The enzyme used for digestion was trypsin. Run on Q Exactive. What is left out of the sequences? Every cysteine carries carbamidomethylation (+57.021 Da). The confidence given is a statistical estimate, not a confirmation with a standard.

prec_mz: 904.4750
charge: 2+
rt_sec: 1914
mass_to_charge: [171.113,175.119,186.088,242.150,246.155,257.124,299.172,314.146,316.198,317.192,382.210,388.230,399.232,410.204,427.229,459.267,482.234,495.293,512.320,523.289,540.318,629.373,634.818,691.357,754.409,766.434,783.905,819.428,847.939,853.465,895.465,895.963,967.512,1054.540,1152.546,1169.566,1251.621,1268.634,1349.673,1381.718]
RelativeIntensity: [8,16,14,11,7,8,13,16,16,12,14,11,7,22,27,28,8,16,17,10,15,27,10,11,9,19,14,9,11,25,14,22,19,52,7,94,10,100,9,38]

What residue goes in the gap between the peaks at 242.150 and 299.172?
Subtraction gives 57.022, which matches the residue mass of glycine (G) (57.021).

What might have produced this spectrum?
LGAGQIVDSNSHGIAAAAR (secure, 99%)

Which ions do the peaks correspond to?
y1 (175.12) | y2 (246.16) | y3 (317.19) | y4 (388.23) | y5 (459.27) | y7 (629.37) | y8 (766.43) | y9 (853.47) | y10 (967.51) | y11 (1054.54) | y12 (1169.57) | y13 (1268.63) | y13++ (634.82) | y14 (1381.72) | y14++ (691.36) | y16++ (783.91) | y17++ (819.43) | y18++ (847.94) | b2 (171.11) | b3 (242.15) | b4 (299.17) | b5 (427.23) | b6 (540.32) | b8 (754.41) | b14 (1349.67) | y12-NH3 (1152.55) | b5-NH3 (410.20) | b6-NH3 (523.29) | a5 (399.23) | a6 (512.32) | precursor-H2O++ (895.47) | precursor-NH3++ (895.96) | internal GQ (186.09) | internal AGQ (257.12) | internal GAGQ (314.15)

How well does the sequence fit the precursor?
Against the calculated m/z of 904.4741, the error is +1.0 ppm.

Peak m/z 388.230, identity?
For m/z 388.230, the assignment is y4: the last 4 residues (AAAR), charge 1+.

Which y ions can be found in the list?
y1, y2, y3, y4, y5, y7, y8, y9, y10, y11, y12, y13, y14, y16, y17 and y18.

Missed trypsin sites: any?
None present.